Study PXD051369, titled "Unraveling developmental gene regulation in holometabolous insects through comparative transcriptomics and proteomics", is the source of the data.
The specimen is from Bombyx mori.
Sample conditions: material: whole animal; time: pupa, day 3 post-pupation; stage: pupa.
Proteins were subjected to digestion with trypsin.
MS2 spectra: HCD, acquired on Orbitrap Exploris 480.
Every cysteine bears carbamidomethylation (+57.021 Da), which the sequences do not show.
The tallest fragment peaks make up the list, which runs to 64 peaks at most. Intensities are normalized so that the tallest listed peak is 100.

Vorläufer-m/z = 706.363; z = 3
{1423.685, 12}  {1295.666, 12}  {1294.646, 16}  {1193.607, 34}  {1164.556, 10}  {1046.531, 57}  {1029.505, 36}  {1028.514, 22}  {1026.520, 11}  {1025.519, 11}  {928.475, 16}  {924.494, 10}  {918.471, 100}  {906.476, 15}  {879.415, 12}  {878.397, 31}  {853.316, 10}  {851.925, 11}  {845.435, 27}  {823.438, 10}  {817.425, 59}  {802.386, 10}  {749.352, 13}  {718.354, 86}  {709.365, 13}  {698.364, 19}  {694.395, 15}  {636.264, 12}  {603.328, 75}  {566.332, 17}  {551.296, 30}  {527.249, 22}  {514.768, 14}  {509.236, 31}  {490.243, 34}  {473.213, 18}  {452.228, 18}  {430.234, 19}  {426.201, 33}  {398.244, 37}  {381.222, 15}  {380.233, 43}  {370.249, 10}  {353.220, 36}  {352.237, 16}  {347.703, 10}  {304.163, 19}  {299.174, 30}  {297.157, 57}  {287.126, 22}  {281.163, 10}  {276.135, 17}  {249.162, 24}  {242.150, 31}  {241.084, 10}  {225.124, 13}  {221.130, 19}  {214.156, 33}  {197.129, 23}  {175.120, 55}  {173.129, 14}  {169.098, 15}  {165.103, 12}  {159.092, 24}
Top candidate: QLGVPAQETFQTVDLWER
Probability correct: 0.99
Mods: none
Monoisotopic mass: 2116.0589 Da
Explained intensity: 68%
Bond coverage: 15 of 17
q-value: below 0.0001
Taxon: Bombyx mori
Precursor neutral mass: 2116.067 Da
Fragment matches:
- y7, 918.471
- y5, 718.354
- y4, 603.328
- y6, 817.425
- y8, 1046.531
- int(PAQ), 297.157
- y1, 175.120
- b4-H2O, 380.233
- b4, 398.244
- y8-NH3, 1029.505
- y3, 490.243
- y9, 1193.607
- a2, 214.156
- int(PAQE), 426.201
- b2, 242.150
- b3, 299.174
- imm. W, 159.092
- int(VP), 197.129
- int(PAQET), 527.249
- y8-H2O, 1028.514
- y2, 304.163
- y3-NH3, 473.213
- b6, 566.332
- int(FQ), 276.135
- y10, 1294.646
- b9-H2O, 906.476
- b7, 694.395
- int(PA), 169.098
- y8-H2O(2+), 514.768
- b2-NH3, 225.124
- y11, 1423.685
- b3-H2O, 281.163
- a4, 370.249
- b8, 823.438